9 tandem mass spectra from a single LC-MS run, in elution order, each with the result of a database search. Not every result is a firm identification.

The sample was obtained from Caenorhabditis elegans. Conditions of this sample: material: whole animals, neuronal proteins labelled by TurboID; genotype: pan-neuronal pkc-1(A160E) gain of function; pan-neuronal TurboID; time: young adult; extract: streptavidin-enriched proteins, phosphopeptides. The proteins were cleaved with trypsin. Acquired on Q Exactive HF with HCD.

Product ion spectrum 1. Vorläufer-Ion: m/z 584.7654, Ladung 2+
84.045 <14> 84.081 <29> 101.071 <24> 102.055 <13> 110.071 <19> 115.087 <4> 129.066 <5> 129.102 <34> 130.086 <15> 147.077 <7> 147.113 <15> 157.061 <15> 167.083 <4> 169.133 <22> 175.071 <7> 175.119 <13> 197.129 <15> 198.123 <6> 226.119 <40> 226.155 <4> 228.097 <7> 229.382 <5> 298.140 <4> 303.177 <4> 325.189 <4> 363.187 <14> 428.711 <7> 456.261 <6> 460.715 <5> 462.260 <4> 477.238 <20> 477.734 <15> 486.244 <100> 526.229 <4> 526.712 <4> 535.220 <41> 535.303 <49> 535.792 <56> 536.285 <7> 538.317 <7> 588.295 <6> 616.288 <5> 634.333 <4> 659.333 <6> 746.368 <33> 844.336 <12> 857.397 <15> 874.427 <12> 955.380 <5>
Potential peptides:
#1 VPQSAGS[Phospho]VSEK (confidence 0.80)
#2 VPQS[Phospho]AGSVSEK (confidence 0.20)
Assignments, assuming the first: 84.045 [imm(E-H2O)], 84.081 [imm(K-NH3)], 101.071 [imm(Q)], 102.055 [imm(E)], 129.102 [y1-H2O], 130.086 [y1-NH3], 147.113 [y1], 169.133 [a2], 197.129 [b2], 325.189 [b3], 363.187 [y3], 462.260 [y4], 486.244 [y10-H3PO4++], 526.229 [y10-H2O++], 526.712 [y10-NH3++], 588.295 [y6-H3PO4], 659.333 [y7-H3PO4], 746.368 [y8-H3PO4], 844.336 [y8], 874.427 [y9-H3PO4], 955.380 [y9-NH3]

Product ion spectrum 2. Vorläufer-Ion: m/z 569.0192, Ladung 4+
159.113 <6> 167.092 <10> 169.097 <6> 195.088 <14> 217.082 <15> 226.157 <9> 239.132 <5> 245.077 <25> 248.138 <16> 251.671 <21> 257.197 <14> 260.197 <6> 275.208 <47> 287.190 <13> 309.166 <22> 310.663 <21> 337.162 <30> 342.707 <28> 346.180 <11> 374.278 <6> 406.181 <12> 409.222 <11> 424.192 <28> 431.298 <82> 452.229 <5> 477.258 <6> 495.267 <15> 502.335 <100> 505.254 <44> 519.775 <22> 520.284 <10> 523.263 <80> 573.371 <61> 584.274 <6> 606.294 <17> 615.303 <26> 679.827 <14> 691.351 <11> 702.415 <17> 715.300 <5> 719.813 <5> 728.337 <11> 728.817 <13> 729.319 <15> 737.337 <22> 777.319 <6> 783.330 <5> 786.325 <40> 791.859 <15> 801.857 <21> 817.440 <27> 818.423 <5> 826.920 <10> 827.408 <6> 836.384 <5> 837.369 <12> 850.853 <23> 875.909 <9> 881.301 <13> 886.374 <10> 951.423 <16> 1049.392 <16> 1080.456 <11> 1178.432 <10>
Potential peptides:
#1 AAGHSVPAPRDS[Phospho]TEDEAAGVKK (confidence 0.70)
#2 AAGHSVPAPRDST[Phospho]EDEAAGVKK (confidence 0.30)
Assignments, assuming the first: 167.092 [int GH-CO], 169.097 [int PA], 195.088 [int GH], 217.082 [int ED-CO], 245.077 [int ED], 251.671 [y5++], 257.197 [y2-H2O], 275.208 [y2], 287.190 [y6++], 309.166 [a4], 310.663 [b7++], 337.162 [b4], 342.707 [y7-H2O++], 346.180 [b8++], 374.278 [y3], 406.181 [b5-H2O], 409.222 [y8++], 424.192 [b5], 431.298 [y4], 495.267 [a6], 502.335 [y5], 505.254 [b6-H2O], 523.263 [b6], 573.371 [y6], 584.274 [y16+++], 615.303 [b13-H3PO4++], 679.827 [b14-H3PO4++], 691.351 [b8], 702.415 [y7], 719.813 [b14-H2O++], 728.817 [b14++], 729.319 [b14++ 13C], 737.337 [b15-H3PO4++], 777.319 [b15-H2O++], 786.325 [b15++], 791.859 [y14++], 801.857 [b16-H3PO4++], 817.440 [y8], 826.920 [y16-H3PO4++], 837.369 [b17-H3PO4++], 850.853 [b16++], 875.909 [y16++], 886.374 [b17++]

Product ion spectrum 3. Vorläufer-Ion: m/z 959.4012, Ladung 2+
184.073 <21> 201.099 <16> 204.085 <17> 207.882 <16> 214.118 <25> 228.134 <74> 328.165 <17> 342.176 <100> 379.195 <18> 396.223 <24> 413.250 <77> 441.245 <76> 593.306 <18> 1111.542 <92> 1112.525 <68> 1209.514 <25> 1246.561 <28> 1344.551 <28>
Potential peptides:
#1 LNNVST[Phospho]PSGSLHTSES[Phospho]K (confidence 0.30)
#2 LNNVST[Phospho]PSGSLHTS[Phospho]ESK (confidence 0.20)
#3 LNNVST[Phospho]PSGSLHT[Phospho]SESK (confidence 0.10)
#4 LNNVS[Phospho]TPSGSLHTSES[Phospho]K (confidence 0.10)
#5 none of these (confidence 0.30)
Assignments, assuming the first: 214.118 [int NV], 228.134 [b2], 342.176 [b3], 413.250 [a4], 441.245 [b4], 1111.542 [y11-H3PO4], 1209.514 [y11]

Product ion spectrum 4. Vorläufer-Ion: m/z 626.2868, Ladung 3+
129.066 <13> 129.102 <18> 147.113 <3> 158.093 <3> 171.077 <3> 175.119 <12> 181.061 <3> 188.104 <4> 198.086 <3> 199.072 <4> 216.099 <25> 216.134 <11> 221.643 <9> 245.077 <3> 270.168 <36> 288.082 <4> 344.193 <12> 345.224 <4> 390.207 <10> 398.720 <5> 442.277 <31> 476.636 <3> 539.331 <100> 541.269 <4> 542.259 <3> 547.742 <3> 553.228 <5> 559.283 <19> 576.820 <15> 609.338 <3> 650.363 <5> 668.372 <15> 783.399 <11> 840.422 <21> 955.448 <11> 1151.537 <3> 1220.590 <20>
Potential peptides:
#1 TNSKQPS[Phospho]VDGDEPPAVR (confidence 0.99)
Calculated mass: 1875.8364 Da | Cleavages seen: 10 of 16
Assignments: 158.093 [y1-NH3], 175.119 [y1], 188.104 [a2], 198.086 [b2-H2O], 199.072 [b2-NH3], 216.099 [b2], 216.134 [int SK], 221.643 [y4++], 245.077 [int DE], 270.168 [y5++], 288.082 [int DGD], 344.193 [int SKQ], 345.224 [y3], 442.277 [y4], 539.331 [y5], 541.269 [b5-H2O], 542.259 [b5-NH3], 559.283 [b5], 650.363 [y6-H2O], 668.372 [y6], 783.399 [y7], 840.422 [y8], 955.448 [y9], 1220.590 [y12-H3PO4]

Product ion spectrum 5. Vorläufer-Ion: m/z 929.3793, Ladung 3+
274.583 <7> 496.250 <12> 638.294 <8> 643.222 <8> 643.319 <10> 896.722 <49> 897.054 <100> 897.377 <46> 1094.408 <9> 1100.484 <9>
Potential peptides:
#1 LIREDENDDS[Phospho]DEEC[Carbamidomethyl]TNKFYSAR (confidence 0.50)
#2 LIREDENDDSDEEC[Carbamidomethyl]T[Phospho]NKFYSAR (confidence 0.10)
#3 none of these (confidence 0.40)
Assignments, assuming the first: 496.250 [y4], 638.294 [y10++], 643.319 [y5], 896.722 [parent-H3PO4+++], 897.054 [parent-H3PO4+++ 13C], 1100.484 [b9]

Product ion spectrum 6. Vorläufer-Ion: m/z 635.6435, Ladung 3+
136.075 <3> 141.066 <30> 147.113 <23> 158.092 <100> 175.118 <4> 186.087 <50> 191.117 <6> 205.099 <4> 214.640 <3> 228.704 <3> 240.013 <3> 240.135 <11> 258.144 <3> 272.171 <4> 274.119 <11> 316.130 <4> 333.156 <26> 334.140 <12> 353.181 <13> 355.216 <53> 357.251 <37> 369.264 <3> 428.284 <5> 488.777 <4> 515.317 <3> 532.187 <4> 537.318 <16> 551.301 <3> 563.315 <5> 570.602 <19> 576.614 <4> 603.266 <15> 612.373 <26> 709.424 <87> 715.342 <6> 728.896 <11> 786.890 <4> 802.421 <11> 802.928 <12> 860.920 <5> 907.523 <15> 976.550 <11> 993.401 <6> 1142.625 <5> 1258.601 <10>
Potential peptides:
#1 NAFGEKPSS[Phospho]PTPPSAPLK (confidence 0.98)
Calculated mass: 1903.9081 Da | Cleavages seen: 10 of 17
Assignments: 147.113 [y1], 158.092 [a2], 186.087 [b2], 205.099 [int FG], 240.135 [int EK-H2O], 258.144 [int EK], 316.130 [b3-NH3], 333.156 [b3], 334.140 [int FGE], 353.181 [int PPSA], 355.216 [y7++], 357.251 [y3], 428.284 [y4], 488.777 [y10-H3PO4++], 515.317 [y5], 612.373 [y6], 709.424 [y7], 786.890 [y15++], 907.523 [y9], 976.550 [y10-H3PO4], 1258.601 [y12]

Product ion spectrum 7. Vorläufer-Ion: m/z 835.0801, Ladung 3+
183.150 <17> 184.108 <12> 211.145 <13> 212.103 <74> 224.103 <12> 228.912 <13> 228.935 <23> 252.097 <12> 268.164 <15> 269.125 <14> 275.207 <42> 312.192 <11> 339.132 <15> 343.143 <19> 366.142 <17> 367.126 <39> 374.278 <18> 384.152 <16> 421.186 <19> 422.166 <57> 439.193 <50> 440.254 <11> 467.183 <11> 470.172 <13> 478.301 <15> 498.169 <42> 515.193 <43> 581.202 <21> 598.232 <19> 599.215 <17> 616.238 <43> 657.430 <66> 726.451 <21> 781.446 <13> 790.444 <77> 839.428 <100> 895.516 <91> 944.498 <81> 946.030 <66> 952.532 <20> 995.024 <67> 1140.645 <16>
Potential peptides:
#1 DGPNMTPLPVATAGGGDKS[Phospho]PSVVKK (confidence 0.90)
Calculated mass: 2502.2189 Da | Cleavages seen: 8 of 24
Assignments: 183.150 [int PL-CO], 184.108 [int PN-CO], 211.145 [int PL], 212.103 [int PN], 252.097 [b3-H2O], 268.164 [int PVA], 269.125 [int GPN], 275.207 [y2], 312.192 [int TPL], 343.143 [int PNM], 366.142 [b4-H2O], 367.126 [b4-NH3], 374.278 [y3], 384.152 [b4], 440.254 [int PVATA], 478.301 [int PLPVA], 498.169 [b5-NH3], 515.193 [b5], 598.232 [b6-H2O], 599.215 [b6-NH3], 616.238 [b6], 657.430 [y6], 726.451 [y7-H3PO4], 790.444 [y17-H3PO4++], 839.428 [y17++], 895.516 [y19-H3PO4++], 944.498 [y19++], 946.030 [y20-H3PO4++], 952.532 [y8], 995.024 [y20++], 1140.645 [y12-H3PO4]

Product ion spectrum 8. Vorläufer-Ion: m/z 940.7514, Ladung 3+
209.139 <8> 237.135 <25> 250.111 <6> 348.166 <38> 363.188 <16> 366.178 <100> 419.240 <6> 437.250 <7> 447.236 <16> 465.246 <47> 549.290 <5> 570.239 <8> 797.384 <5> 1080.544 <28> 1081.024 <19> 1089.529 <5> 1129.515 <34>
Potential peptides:
#1 EVHVPVEEDVQIS[Phospho]PVHS[Phospho]ETSVSEK (confidence 0.35)
#2 EVHVPVEEDVQIS[Phospho]PVHSET[Phospho]SVSEK (confidence 0.15)
#3 none of these (confidence 0.50)
Assignments, assuming the first: 209.139 [int VH-CO], 237.135 [int VH], 348.166 [b3-H2O], 363.188 [y3], 366.178 [b3], 437.250 [a4], 447.236 [b4-H2O], 465.246 [b4], 549.290 [y5], 570.239 [int PVEED], 1129.515 [y20-H3PO4++]

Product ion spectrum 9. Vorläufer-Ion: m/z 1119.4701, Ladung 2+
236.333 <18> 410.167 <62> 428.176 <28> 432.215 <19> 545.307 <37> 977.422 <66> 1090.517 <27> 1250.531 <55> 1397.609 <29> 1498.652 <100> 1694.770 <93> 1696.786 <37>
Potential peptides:
#1 SSTST[Phospho]PVTFC[Carbamidomethyl]ISDDDLQER (confidence 0.35)
#2 SS[Phospho]TSTPVTFC[Carbamidomethyl]ISDDDLQER (confidence 0.15)
#3 S[Phospho]STSTPVTFC[Carbamidomethyl]ISDDDLQER (confidence 0.15)
#4 SSTS[Phospho]TPVTFC[Carbamidomethyl]ISDDDLQER (confidence 0.10)
#5 none of these (confidence 0.25)
Assignments, assuming the first: 432.215 [y3], 545.307 [y4], 977.422 [y8], 1090.517 [y9], 1250.531 [y10], 1397.609 [y11], 1498.652 [y12], 1694.770 [y14]